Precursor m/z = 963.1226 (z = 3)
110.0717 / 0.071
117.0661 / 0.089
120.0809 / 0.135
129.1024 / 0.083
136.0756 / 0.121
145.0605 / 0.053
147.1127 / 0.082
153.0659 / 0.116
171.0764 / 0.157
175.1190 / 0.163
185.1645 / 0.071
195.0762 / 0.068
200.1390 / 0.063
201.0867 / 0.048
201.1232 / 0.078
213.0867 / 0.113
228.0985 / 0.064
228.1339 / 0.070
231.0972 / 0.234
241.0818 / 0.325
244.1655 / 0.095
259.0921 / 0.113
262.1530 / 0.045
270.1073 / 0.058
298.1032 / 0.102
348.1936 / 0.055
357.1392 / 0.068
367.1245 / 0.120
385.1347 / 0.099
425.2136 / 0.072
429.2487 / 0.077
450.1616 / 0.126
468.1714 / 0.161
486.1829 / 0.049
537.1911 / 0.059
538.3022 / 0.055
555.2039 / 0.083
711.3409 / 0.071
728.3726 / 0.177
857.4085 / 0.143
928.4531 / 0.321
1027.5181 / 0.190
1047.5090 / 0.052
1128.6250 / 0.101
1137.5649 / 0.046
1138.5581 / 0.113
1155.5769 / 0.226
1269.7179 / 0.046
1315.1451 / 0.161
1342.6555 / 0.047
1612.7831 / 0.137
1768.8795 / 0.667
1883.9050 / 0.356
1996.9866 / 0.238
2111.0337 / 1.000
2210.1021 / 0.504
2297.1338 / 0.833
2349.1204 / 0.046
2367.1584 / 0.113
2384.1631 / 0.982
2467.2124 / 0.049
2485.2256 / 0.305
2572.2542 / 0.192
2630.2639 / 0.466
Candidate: EEGSTSSVNIDRPC(+57.02)TVQVAEW(+3.99)IYSR [90%]
Modified residues: carbamidomethylation on C14 and oxidation to kynurenine on W21
Chemical formula: C121H191N35O45S
Theoretical neutral mass: 2886.3454 Da
Bonds covered: 20 of 24
Measured neutral mass: 2886.346 Da
Stretches of unproven order: P13-V16
Labelled peaks: 117.0661 (int(GS-CO)), 136.0756 (immonium Y), 145.0605 (int(GS)), 175.1190 (y1), 200.1390 (int(NI-CO)), 201.0867 (int(AE)), 201.1232 (int(TV)), 228.1339 (int(NI)), 231.0972 (a2), 241.0818 (b2-H2O), 259.0921 (b2), 262.1530 (y2), 298.1032 (b3-H2O), 385.1347 (b4-H2O), 425.2136 (y3), 486.1829 (b5-H2O), 538.3022 (y4), 711.3409 (y5-NH3), 728.3726 (y5), 857.4085 (y6), 928.4531 (y7), 1027.5181 (y8), 1047.5090 (y17-NH3(2+)), 1137.5649 (y9-H2O), 1138.5581 (y9-NH3), 1155.5769 (y9), 1315.1451 (y23(2+)), 1612.7831 (y13), 1768.8795 (y14), 1883.9050 (y15), 1996.9866 (y16), 2111.0337 (y17), 2210.1021 (y18), 2297.1338 (y19), 2367.1584 (y20-NH3), 2384.1631 (y20), 2467.2124 (y21-H2O), 2485.2256 (y21), 2572.2542 (y22)

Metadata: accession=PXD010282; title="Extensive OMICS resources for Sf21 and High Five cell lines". Organisms in this study: Spodoptera frugiperda and Trichoplusia ni. Experimental condition: strain: Sf21; material: cells; extract: tryptic peptides, high pH reversed-phase prefractionated; method: MaxQuant Andromeda peak list, HCD FTMS. The protein sample was treated with trypsin for digestion. Note that fragments of known charge are reported as if singly charged.